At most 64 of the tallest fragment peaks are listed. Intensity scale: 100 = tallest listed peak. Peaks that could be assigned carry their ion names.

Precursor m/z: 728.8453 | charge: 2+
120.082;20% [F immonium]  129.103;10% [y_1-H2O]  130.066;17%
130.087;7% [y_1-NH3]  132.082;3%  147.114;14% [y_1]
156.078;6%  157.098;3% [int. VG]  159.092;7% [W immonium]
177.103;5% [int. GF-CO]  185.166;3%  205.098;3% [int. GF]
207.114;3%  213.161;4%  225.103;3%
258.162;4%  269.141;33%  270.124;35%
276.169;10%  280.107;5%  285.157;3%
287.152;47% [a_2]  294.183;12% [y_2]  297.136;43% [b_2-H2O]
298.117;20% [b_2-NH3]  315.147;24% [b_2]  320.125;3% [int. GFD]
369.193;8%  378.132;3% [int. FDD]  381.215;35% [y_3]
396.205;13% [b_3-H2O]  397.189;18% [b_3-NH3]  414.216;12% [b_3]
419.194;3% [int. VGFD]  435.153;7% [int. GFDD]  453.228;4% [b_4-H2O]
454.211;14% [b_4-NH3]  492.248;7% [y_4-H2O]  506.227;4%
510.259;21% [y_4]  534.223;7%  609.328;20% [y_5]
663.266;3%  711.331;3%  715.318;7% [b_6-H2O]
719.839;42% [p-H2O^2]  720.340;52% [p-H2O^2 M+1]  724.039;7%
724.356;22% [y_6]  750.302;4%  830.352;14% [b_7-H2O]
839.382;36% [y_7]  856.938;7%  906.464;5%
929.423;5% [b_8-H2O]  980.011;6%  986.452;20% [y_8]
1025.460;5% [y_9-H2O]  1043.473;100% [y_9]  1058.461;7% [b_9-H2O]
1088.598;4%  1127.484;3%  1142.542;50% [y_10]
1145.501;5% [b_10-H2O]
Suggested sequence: QWVGFDDVESFK (confidence 0.99)
Chemical formula: C68H93N15O21
Monoisotopic mass: 1455.6670 Da
Intensity explained: 80%
Bond coverage: 10 of 11
Protein's organism: Homo sapiens
Residues whose order the peaks leave open: Q1-W2

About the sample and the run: Sample: Homo sapiens. How were the ions fragmented? By HCD.